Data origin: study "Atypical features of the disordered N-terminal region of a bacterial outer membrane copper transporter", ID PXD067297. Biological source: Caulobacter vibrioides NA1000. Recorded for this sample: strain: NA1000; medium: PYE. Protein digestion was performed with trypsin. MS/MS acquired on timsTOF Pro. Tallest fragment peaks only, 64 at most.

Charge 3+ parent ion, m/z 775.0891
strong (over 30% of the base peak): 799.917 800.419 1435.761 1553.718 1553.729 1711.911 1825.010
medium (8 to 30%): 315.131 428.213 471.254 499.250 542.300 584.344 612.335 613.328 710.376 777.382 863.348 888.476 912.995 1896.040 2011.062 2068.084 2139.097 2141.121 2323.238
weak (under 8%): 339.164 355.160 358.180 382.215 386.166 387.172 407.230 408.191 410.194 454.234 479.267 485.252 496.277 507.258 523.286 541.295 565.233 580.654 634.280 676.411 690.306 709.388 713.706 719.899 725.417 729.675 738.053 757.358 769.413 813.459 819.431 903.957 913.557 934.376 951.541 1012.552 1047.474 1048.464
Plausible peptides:
1. LAAGDAILYPSTSLHHVTTVTR | 90%
Elemental formula: C103H167N29O32; Monoisotopic mass: 2322.2332 Da; Error: +5.3 ppm; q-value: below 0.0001; Stretches of unproven order: L1-A2, P10-H15, H16-R22
Annotation: 813.459 y7+ | 407.230 y7++ | 1435.761 y13+ | 799.917 y14++ | 1711.911 y15+ | 1825.010 y16+ | 912.995 y16++ | 1896.040 y17+ | 2011.062 y18+ | 2068.084 y19+ | 2139.097 y20+ | 713.706 y20+++ | 428.213 b5+ | 499.250 b6+ | 612.335 b7+ | 725.417 b8+ | 888.476 b9+ | 709.388 y13-H2O++ | 471.254 a6+ | 584.344 a7+ | 769.413 prec-NH3+++ | 2323.238 prec+ | 315.131 int. AAGD | 800.419 y14++ isotope